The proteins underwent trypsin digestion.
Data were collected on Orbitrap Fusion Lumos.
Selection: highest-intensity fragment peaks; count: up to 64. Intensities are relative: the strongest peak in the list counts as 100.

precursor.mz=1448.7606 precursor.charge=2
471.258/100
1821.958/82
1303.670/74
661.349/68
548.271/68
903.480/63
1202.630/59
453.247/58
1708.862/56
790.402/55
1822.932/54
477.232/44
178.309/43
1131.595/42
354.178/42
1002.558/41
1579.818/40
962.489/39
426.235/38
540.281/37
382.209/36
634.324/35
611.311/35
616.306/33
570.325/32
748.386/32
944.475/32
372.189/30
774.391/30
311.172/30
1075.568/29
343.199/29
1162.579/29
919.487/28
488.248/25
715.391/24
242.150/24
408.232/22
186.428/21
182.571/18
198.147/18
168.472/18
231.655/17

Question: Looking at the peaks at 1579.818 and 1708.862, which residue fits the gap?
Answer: The gap comes to 129.044. The residue that fits is glutamate (E), residue mass 129.043.

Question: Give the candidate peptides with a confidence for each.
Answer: VGATAAVYSAAILEYLTAEVLELAGN(deam)ASK (high)

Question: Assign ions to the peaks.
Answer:
242.150  internal-AAV
311.172  b4-H2O
343.199  internal-TAAV
382.209  b5-H2O
453.247  b6-H2O
471.258  b6
477.232  y5
548.271  y6
570.325  b7
661.349  y7
715.391  b8-H2O
790.402  y8
903.480  y9
944.475  b11-H2O
962.489  b11
1002.558  y10
1075.568  b12
1131.595  y11
1202.630  y12
1303.670  y13
1579.818  y15
1708.862  y16
1821.958  y17

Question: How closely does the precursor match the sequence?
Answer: m/z (calc) = 1448.7631; error = -1.8 ppm.

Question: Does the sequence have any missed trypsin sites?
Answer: No.

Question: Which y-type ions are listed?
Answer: y5, y6, y7, y8, y9, y10, y11, y12, y13, y15, y16 and y17.

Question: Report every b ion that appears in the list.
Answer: b6, b7, b11 and b12.